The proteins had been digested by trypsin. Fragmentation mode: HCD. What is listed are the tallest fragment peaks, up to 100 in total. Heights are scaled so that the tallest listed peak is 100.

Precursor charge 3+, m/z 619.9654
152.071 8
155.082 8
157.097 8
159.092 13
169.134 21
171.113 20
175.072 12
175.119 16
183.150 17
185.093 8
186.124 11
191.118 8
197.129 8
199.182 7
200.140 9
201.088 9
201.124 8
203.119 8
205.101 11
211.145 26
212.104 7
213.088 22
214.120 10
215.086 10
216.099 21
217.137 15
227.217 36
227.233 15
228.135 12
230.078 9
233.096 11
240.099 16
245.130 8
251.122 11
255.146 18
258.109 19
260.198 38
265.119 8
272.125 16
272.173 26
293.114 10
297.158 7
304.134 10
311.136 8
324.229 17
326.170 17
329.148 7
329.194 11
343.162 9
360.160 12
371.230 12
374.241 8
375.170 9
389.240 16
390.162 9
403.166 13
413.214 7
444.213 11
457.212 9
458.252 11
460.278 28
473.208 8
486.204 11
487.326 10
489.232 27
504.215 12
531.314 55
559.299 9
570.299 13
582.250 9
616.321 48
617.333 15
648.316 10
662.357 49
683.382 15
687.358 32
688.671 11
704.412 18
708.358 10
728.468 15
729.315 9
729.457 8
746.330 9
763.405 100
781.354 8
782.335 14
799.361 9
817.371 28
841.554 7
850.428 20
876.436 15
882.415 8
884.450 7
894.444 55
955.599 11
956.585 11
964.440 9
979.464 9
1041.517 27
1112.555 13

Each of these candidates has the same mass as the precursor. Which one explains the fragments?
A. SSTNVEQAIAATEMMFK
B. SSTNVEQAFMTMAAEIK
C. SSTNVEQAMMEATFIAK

B: SSTNVEQAFMTMAAEIK.

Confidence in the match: high
Peak labels: 260.198: y2 +IK | 389.240: y3 +E | 460.278: y4 +A | 531.314: y5 +A | 662.357: y6 +M | 763.405: y7 +T | 894.444: y8 +M | 1041.517: y9 +F | 1112.555: y10 +A | 175.072: b2 +SS | 390.162: b4 +TN | 489.232: b5 +V | 746.330: b7 +EQ | 817.371: b8 +A | 964.440: b9 +F | 371.230: y3-18 | 876.436: y8-18 | 258.109: b3-18 | 799.361: b8-18 | 272.125: int. AAE | 304.134: int. TMA | 311.136: int. EQA-18 | 329.148: int. EQA | 343.162: int. NVE | 375.170: int. TMAA | 403.166: int. MAAE | 444.213: int. TNVE